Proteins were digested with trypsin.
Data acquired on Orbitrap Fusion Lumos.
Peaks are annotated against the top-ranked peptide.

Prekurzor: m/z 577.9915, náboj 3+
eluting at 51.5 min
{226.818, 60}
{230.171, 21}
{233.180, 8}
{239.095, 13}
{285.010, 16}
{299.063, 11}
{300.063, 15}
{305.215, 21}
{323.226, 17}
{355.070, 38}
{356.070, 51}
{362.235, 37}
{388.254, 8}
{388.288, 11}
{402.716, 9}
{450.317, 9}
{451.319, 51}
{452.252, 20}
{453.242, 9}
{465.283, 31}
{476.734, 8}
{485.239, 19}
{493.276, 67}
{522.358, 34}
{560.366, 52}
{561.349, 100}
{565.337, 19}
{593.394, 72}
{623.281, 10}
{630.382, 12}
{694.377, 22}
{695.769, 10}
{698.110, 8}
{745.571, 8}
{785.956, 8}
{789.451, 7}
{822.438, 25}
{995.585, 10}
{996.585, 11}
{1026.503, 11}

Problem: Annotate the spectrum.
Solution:
mz,ion
305.22,whole tag
451.32,y1
452.25,b1
522.36,y2
565.34,b2
593.39,y3
630.38,b3-CH4SO
694.38,b3
822.44,b4
1026.50,b6

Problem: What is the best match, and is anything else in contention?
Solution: (+304.21)-M(+15.99)LEQM(+15.99)GIAAK(+304.21)
Match probability: 99%